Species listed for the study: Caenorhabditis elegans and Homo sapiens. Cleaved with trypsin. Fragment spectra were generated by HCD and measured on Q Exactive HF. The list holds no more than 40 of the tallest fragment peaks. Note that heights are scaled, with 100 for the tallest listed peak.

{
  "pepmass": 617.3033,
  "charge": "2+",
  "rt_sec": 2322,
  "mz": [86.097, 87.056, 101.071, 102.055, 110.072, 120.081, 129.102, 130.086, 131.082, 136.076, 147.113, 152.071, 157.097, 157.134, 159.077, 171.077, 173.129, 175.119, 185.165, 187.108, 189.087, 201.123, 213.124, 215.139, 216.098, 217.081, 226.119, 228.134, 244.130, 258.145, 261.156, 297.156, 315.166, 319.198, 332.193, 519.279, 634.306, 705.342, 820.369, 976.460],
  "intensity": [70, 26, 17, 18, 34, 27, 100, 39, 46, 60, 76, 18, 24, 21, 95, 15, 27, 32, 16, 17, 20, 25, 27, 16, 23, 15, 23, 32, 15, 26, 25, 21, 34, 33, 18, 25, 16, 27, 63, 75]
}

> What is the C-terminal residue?
K, lysine.

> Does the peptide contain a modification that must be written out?
No modifications to list.

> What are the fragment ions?
102.055 immonium E
129.102 y1-H2O
130.086 y1-NH3
131.082 a2
147.113 y1
157.097 int(VG)
159.077 b2
201.123 y2-NH3
228.134 int(AVG)
258.145 b3
297.156 b4-H2O
315.166 b4
319.198 y3
519.279 y5
634.306 y6
705.342 y7
820.369 y8
976.460 y10

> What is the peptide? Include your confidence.
1) SAVGVDADAETAK [99%]

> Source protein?
Large ribosomal subunit protein P2 (rplp-2.2, Q9U1X9, Caenorhabditis elegans), residues 28 to 40.

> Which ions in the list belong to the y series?
y1, y3, y5, y6, y7, y8 and y10.